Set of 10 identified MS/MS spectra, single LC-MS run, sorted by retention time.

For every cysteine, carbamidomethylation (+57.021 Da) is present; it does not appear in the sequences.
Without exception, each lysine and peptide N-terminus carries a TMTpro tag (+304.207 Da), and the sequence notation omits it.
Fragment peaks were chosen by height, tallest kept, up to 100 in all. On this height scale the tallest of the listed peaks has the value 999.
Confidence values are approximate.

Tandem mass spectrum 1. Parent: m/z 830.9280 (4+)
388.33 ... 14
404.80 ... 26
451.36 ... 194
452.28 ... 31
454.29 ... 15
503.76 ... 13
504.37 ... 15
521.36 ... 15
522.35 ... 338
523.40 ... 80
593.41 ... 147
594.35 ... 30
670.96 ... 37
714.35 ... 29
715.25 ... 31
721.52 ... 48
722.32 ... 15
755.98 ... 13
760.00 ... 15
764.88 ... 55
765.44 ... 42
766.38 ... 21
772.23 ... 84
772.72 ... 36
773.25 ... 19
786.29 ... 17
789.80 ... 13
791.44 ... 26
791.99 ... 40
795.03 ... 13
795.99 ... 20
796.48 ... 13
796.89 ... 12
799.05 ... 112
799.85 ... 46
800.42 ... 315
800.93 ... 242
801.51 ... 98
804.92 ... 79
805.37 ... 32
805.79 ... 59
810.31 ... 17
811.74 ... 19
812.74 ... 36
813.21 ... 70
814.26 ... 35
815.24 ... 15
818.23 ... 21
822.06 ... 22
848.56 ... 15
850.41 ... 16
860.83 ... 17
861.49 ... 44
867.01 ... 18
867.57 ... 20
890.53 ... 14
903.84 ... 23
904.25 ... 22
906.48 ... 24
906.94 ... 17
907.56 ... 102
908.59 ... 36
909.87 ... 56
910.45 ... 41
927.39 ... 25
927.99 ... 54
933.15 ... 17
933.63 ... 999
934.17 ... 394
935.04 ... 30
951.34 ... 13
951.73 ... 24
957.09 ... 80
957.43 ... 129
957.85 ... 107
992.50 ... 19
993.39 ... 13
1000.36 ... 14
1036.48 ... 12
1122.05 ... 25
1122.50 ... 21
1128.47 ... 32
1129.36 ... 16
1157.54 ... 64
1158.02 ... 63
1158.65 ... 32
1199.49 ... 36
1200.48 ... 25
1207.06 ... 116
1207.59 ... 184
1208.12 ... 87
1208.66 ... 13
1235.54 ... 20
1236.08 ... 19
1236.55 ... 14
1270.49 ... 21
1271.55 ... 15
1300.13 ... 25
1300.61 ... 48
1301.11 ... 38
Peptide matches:
#1 AKPCSSTSTAPN[Deamidated]GDSGDAVGEQAAK isolated at M+1 [highly likely]
Matched peaks:
- 451.36: y1
- 452.28: y1 iso1
- 522.35: y2
- 523.40: y2 iso1
- 593.41: y3
- 594.35: y3 iso1
- 721.52: y4
- 722.32: y4 iso1
- 800.42: b10^2+
- 906.48: b12^2+
- 907.56: y6
- 908.59: y6 iso1
- 1122.05: b17^2+
- 1157.54: b18^2+
- 1207.59: b19^2+
- 1300.13: b21^2+

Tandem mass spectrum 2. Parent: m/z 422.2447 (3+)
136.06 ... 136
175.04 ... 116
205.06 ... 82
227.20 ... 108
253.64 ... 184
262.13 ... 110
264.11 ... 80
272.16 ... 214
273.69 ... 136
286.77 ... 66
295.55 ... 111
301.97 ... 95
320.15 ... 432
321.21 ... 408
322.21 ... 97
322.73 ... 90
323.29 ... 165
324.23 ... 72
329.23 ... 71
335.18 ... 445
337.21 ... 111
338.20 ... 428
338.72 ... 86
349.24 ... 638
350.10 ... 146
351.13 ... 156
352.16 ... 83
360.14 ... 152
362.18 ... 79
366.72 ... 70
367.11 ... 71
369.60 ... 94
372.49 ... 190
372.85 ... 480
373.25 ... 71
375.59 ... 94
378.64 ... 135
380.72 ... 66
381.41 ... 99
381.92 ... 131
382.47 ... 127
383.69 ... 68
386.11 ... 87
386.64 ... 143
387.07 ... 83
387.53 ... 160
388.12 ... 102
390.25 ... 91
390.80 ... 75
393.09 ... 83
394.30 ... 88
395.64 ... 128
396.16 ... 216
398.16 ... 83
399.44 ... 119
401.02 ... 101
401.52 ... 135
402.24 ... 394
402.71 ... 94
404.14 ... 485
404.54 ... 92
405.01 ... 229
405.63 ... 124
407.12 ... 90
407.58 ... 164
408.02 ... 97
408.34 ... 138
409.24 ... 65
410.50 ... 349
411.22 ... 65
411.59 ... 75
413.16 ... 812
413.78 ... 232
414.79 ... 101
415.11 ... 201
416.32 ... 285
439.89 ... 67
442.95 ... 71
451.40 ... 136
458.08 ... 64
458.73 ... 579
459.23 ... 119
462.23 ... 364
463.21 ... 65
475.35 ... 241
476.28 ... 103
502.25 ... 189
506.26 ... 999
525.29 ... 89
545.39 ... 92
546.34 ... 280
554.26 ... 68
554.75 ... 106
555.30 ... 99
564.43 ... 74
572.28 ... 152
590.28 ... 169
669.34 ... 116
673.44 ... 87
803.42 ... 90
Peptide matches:
#1 AVAEQLSSR [highly likely]
Matched peaks:
- 175.04: y1 or y3^2+
- 262.13: y2
- 286.77: y5-H2O^2+
- 329.23: b4-H2O^2+
- 338.20: b4^2+
- 349.24: y3
- 350.10: y3 iso1
- 360.14: y6^2+
- 402.24: b5^2+
- 458.73: b6^2+
- 462.23: y4
- 463.21: y4 iso1
- 475.35: b2
- 476.28: b2 iso1
- 502.25: b7^2+
- 546.34: b3
- 590.28: y5
- 803.42: b5

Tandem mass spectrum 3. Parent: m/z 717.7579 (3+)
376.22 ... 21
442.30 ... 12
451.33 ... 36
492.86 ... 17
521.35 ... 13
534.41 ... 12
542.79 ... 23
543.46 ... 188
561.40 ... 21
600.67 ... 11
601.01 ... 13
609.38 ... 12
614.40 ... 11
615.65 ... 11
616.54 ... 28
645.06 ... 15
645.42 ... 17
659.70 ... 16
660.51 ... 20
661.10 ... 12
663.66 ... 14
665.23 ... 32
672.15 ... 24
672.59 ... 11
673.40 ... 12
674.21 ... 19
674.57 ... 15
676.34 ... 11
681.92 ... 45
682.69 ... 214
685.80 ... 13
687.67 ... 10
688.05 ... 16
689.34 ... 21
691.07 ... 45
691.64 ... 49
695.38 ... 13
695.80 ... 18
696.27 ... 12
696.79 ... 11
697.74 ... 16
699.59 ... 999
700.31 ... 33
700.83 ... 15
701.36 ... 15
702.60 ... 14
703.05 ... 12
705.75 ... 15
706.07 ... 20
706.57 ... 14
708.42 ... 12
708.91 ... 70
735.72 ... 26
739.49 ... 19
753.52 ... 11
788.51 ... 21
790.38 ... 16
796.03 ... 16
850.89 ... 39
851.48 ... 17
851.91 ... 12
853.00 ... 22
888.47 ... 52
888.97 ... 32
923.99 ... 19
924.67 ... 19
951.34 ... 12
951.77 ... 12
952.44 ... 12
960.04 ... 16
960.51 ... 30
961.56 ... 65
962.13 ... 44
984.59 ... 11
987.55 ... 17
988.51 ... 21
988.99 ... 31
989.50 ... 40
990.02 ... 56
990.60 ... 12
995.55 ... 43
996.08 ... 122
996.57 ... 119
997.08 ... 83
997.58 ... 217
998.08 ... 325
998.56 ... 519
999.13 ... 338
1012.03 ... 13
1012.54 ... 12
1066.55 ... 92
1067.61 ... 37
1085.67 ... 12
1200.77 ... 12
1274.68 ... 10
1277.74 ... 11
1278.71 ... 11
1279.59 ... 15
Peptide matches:
#1 AANINYDTTKK [highly likely]
Matched peaks:
- 376.22: b1
- 451.33: y1
- 543.46: y4^2+ or b3-H2O
- 561.40: b3
- 682.69: y6^2+
- 788.51: b5
- 850.89: b10^2+
- 853.00: y9^2+
- 888.47: y10^2+
- 1066.55: b7

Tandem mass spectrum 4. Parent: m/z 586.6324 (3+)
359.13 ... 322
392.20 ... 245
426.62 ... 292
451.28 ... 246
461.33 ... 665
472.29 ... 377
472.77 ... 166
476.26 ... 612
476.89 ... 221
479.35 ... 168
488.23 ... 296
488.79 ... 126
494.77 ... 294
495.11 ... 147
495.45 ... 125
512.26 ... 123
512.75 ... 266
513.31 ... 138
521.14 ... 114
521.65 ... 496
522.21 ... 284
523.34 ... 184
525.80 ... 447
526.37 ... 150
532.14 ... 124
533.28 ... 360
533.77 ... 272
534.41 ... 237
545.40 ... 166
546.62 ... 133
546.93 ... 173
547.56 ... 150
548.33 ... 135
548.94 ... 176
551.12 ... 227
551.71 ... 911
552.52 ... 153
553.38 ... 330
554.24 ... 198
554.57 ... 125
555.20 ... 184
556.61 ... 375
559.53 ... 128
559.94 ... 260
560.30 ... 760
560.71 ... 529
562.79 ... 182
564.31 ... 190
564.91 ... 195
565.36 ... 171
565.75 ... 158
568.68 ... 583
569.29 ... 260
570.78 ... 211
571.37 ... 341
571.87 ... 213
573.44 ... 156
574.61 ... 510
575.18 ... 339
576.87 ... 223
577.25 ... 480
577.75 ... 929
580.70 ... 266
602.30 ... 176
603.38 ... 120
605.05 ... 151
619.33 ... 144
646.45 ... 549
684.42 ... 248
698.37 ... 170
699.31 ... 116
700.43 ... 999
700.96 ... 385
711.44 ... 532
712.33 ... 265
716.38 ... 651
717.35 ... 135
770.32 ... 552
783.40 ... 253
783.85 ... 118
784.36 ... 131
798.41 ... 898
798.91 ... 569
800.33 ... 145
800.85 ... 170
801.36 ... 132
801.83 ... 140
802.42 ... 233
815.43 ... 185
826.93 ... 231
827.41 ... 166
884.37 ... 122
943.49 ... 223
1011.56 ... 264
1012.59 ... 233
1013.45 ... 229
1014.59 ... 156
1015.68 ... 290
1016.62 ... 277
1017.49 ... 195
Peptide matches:
#1 TYDVCVNSRPVGS [highly likely]
Matched peaks:
- 359.13: y4
- 488.23: y9^2+
- 521.65: b6^2+
- 569.29: b2
- 602.30: y6
- 684.42: b3
- 700.43: b9^2+
- 716.38: y7
- 717.35: y7 iso1
- 783.40: b4
- 798.41: b11^2+
- 815.43: y8
- 826.93: b12^2+
- 943.49: b5

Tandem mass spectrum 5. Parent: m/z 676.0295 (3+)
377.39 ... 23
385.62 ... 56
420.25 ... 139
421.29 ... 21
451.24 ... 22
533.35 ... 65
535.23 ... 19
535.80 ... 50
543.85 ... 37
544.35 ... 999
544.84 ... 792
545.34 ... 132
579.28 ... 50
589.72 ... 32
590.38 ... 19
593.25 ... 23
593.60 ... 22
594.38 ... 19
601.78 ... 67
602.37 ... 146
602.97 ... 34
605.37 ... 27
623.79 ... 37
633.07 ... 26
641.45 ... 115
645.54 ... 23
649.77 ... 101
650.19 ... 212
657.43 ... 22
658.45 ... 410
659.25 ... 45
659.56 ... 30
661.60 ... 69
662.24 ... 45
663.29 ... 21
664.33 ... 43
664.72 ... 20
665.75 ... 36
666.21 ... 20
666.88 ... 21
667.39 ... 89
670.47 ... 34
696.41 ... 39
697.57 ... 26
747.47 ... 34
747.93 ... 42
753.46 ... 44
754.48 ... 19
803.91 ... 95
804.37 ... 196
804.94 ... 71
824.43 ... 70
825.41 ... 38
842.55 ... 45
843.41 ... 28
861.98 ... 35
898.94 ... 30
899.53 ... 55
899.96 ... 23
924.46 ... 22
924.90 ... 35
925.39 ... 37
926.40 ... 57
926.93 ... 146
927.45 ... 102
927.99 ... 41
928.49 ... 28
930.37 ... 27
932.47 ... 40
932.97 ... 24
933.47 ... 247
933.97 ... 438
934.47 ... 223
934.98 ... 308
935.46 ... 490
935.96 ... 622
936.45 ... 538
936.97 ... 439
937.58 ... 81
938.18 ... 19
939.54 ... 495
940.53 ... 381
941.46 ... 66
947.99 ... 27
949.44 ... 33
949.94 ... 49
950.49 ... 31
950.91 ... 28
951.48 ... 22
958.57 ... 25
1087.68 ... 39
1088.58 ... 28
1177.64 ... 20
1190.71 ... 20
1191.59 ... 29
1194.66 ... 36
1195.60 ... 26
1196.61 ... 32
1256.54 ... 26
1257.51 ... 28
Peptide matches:
#1 DLYGAN[Deamidated]STEYKR [almost certain]
Matched peaks:
- 420.25: b1
- 421.29: b1 iso1
- 533.35: b2
- 544.35: y6^2+
- 696.41: b3
- 804.37: y11^2+
- 824.43: b5
- 825.41: b5 iso1
- 899.53: y4
- 926.93: b11^2+
- 939.54: b6
- 940.53: b6 iso1
- 1087.68: y6
- 1088.58: y6 iso1
- 1256.54: b9

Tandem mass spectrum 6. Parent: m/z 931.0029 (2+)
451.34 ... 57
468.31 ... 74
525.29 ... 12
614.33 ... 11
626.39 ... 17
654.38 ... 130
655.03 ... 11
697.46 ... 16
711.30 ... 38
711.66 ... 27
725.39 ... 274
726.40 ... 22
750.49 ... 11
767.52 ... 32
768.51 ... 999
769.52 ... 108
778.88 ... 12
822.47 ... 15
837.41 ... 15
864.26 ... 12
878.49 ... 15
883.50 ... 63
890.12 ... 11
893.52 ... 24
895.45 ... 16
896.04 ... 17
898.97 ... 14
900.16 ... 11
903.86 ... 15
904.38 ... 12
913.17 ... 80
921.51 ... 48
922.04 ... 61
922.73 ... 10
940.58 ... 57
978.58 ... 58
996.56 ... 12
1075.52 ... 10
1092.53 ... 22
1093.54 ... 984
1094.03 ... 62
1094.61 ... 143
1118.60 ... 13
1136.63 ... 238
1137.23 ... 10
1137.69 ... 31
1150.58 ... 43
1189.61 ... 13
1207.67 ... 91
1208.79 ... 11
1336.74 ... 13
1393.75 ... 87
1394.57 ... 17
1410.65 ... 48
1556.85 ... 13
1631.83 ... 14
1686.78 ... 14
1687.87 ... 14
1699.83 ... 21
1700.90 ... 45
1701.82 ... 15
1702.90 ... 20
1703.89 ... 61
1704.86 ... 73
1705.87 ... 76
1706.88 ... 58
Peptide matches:
#1 YGEAPVGN[Deamidated]GPYK [almost certain]
Matched peaks:
- 451.34: y1
- 468.31: b1
- 654.38: b3
- 725.39: b4
- 726.40: b4 iso1
- 768.51: y4
- 769.52: y4 iso1
- 883.50: y5
- 893.52: a6
- 921.51: b6
- 922.04: prec-H2O^2+
- 940.58: y6
- 978.58: b7
- 1093.54: b8
- 1136.63: y8
- 1150.58: b9
- 1207.67: y9
- 1208.79: y9 iso1
- 1393.75: y11
- 1394.57: y11 iso1
- 1410.65: b11

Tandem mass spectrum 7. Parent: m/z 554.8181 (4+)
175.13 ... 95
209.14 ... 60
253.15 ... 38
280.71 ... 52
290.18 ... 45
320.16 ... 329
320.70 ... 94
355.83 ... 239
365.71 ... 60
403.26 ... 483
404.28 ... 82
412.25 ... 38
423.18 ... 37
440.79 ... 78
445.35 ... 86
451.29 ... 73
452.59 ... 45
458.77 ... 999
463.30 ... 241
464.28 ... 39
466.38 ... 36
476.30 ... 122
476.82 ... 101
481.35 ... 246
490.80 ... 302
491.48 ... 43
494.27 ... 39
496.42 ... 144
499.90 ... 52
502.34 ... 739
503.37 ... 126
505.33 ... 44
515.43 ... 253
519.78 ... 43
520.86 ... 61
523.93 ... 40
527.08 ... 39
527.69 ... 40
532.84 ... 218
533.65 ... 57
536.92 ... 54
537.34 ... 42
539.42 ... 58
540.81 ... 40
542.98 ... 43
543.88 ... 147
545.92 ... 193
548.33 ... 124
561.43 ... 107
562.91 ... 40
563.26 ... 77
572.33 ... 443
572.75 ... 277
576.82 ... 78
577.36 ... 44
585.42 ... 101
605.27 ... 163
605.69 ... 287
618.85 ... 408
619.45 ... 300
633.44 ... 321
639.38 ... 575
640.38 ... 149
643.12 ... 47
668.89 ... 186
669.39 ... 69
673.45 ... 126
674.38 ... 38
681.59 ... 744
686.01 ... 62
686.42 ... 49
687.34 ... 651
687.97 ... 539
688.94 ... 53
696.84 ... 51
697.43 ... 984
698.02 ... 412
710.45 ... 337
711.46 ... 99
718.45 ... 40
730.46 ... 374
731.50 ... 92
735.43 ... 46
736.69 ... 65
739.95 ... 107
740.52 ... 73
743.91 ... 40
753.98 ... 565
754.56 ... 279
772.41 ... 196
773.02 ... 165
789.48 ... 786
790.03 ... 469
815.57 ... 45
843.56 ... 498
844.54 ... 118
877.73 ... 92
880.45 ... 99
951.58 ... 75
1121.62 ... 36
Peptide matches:
#1 GTPLGLHDGLAGIAHVLDR [almost certain]
Matched peaks:
- 175.13: y1
- 290.18: y2
- 320.16: y5^2+
- 355.83: y6^2+ or y10^3+
- 403.26: y3
- 404.28: y3 iso1
- 440.79: y8^2+
- 445.35: b2-H2O
- 458.77: y13^3+
- 463.30: b2
- 464.28: b2 iso1
- 476.30: y9^2+
- 490.80: b7^2+
- 496.42: y14^3+
- 502.34: y4
- 503.37: y4 iso1
- 515.43: y15^3+
- 532.84: y10^2+
- 548.33: b8^2+
- 561.43: y11^2+
- 572.33: b15^3+
- 576.82: b9^2+
- 585.42: y17^3+
- 605.69: b16^3+
- 618.85: y12^2+
- 633.44: b10^2+
- 639.38: y5
- 640.38: y5 iso1
- 668.89: b11^2+
- 673.45: b4
- 674.38: b4 iso1
- 681.59: b18^3+
- 687.34: y13^2+
- 697.43: b12^2+
- 710.45: y6
- 711.46: y6 iso1
- 730.46: b5
- 731.50: b5 iso1
- 743.91: y14^2+
- 753.98: b13^2+
- 772.41: y15^2+
- 789.48: b14^2+
- 815.57: a6
- 843.56: b6
- 844.54: b6 iso1
- 877.73: y17^2+
- 880.45: y8
- 951.58: y9
- 1121.62: y11

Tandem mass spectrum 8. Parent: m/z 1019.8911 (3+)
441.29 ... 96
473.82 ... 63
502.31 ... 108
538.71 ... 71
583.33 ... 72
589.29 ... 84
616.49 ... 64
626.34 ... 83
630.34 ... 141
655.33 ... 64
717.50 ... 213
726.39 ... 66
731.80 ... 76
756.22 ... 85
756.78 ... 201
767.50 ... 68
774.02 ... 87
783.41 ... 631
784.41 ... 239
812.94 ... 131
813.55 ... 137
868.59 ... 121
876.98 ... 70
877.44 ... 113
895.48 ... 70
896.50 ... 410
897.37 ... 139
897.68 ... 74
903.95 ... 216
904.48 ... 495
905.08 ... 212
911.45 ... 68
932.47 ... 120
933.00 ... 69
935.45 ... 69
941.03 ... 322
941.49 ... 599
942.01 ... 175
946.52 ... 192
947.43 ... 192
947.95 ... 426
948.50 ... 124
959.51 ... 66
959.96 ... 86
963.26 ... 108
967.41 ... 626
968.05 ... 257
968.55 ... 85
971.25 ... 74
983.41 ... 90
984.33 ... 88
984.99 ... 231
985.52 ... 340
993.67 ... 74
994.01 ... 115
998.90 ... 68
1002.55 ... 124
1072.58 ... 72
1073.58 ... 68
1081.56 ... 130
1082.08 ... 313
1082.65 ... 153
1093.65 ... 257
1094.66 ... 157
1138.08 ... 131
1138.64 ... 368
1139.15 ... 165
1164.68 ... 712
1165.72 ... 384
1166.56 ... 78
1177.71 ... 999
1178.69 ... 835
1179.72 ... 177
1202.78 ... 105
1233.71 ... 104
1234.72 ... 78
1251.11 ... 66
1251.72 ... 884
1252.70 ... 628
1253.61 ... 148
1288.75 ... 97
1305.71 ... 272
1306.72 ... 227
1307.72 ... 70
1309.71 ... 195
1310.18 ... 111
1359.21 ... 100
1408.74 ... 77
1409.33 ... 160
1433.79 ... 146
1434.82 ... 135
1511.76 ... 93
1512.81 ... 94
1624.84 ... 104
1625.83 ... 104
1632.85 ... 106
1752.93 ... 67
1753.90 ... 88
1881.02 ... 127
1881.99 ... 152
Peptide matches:
#1 LVVDNTFASPYLQQPLALGADVVVHS [almost certain]
Matched peaks:
- 441.29: y4
- 473.82: b6^2+
- 616.49: b3
- 655.33: y6
- 717.50: y14^2+
- 726.39: y7
- 774.02: y15^2+
- 783.41: y8
- 784.41: y8 iso1
- 876.98: b13^2+
- 896.50: y9
- 897.37: y9 iso1
- 904.48: y17^2+
- 941.49: b14^2+
- 946.52: b6
- 947.95: y18^2+
- 967.41: y10
- 983.41: y19^2+
- 1072.58: b17-H2O^2+
- 1082.08: b17^2+
- 1093.65: b7
- 1094.66: b7 iso1
- 1138.64: b18^2+
- 1164.68: b8
- 1165.72: b8 iso1
- 1177.71: y12
- 1178.69: y12 iso1
- 1233.71: b9-H2O
- 1251.72: b9
- 1252.70: b9 iso1
- 1288.75: y13-NH3
- 1305.71: y13
- 1306.72: y13 iso1
- 1309.71: b22^2+
- 1433.79: y14
- 1434.82: y14 iso1
- 1511.76: b11
- 1512.81: b11 iso1
- 1624.84: b12
- 1625.83: b12 iso1
- 1752.93: b13
- 1753.90: b13 iso1
- 1881.02: b14
- 1881.99: b14 iso1

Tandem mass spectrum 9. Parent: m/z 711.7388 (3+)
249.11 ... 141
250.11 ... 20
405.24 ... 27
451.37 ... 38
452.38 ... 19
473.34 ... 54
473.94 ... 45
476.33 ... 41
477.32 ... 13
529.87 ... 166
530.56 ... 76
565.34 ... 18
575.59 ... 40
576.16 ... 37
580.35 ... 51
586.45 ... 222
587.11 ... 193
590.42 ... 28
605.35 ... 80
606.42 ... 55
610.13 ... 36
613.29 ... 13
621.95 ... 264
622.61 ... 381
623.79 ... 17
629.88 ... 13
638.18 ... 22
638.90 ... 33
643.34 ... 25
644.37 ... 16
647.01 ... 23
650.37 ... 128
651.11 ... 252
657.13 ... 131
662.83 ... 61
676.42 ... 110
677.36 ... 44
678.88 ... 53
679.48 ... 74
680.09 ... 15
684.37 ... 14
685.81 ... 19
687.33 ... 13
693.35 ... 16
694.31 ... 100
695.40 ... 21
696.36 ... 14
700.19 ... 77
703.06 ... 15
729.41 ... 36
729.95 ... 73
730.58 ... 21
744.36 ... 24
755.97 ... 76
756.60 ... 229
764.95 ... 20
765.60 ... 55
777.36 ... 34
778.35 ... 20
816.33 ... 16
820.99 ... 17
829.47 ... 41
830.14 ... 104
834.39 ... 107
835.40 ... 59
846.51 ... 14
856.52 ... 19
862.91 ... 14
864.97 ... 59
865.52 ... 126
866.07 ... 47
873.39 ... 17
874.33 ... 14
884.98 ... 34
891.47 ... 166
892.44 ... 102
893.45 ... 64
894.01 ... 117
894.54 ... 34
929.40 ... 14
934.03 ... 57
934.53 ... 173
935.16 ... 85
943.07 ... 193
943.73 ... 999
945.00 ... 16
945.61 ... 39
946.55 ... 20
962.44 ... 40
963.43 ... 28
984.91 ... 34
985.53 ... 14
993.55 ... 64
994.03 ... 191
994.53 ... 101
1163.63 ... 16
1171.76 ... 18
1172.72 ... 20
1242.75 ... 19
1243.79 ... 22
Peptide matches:
#1 TVDLLVLLAGGTAEAGVTE [highly likely]
Matched peaks:
- 249.11: y2
- 405.24: y4
- 476.33: y5
- 477.32: y5 iso1
- 605.35: y6
- 621.95: b9^2+
- 650.37: b10^2+
- 676.42: y7
- 677.36: y7 iso1
- 777.36: y8
- 778.35: y8 iso1
- 834.39: y9
- 835.40: y9 iso1
- 891.47: y10
- 892.44: y10 iso1
- 894.01: b16^2+
- 943.07: b17^2+
- 945.61: b6
- 946.55: b6 iso1
- 962.44: y11
- 963.43: y11 iso1
- 994.03: b18^2+

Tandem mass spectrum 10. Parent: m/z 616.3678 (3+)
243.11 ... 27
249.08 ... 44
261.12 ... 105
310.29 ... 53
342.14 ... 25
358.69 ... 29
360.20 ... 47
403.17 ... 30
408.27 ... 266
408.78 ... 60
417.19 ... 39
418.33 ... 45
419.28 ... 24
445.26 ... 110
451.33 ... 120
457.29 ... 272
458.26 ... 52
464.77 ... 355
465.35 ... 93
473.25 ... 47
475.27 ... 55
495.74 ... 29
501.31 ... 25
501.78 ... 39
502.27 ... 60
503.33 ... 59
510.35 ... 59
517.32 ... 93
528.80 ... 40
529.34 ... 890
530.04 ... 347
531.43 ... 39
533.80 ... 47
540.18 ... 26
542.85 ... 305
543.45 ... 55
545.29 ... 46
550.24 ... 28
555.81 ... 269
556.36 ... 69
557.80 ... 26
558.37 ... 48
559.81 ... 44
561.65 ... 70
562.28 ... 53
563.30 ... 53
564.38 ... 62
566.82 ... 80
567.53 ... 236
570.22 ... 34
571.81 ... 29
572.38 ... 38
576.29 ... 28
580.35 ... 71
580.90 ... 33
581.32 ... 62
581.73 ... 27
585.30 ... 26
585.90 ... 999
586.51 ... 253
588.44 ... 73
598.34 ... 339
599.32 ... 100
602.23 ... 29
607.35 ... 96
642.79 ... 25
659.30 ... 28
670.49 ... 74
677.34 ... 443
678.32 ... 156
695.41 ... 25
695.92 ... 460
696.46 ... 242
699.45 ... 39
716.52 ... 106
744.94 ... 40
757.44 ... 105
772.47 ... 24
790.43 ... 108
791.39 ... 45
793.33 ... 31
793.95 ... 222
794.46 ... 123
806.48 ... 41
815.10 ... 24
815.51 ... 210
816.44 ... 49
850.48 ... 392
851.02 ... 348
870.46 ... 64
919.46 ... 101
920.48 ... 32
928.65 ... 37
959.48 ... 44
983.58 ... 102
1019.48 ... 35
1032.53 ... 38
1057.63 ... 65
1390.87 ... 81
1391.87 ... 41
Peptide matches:
#1 IVAQVLELGYPVLE [highly likely]
Matched peaks:
- 243.11: y2-H2O
- 261.12: y2
- 360.20: y3
- 408.27: b5^2+
- 418.33: b1
- 457.29: y4
- 458.26: y4 iso1
- 464.77: b6^2+
- 517.32: b2
- 529.34: b7^2+
- 585.90: b8^2+
- 588.44: b3
- 659.30: y6-H2O
- 677.34: y6
- 678.32: y6 iso1
- 695.92: b10^2+
- 699.45: b4-NH3
- 716.52: b4
- 790.43: y7
- 791.39: y7 iso1
- 793.95: b12^2+
- 815.51: b5
- 816.44: b5 iso1
- 850.48: b13^2+
- 919.46: y8
- 920.48: y8 iso1
- 928.65: b6
- 1032.53: y9
- 1057.63: b7
- 1390.87: b10
- 1391.87: b10 iso1

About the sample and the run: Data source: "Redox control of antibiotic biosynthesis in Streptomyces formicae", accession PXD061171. In terms of species, the sample is from Streptomyces formicae. Sample details: material: whole-cell biomass; medium: SFM agar; time: 5 days growth. Protein digestion was performed with trypsin. The peptide ions were fragmented by CID; the mass spectrometer was Orbitrap Eclipse. The fragment scans are low resolution (about ±0.5 m/z).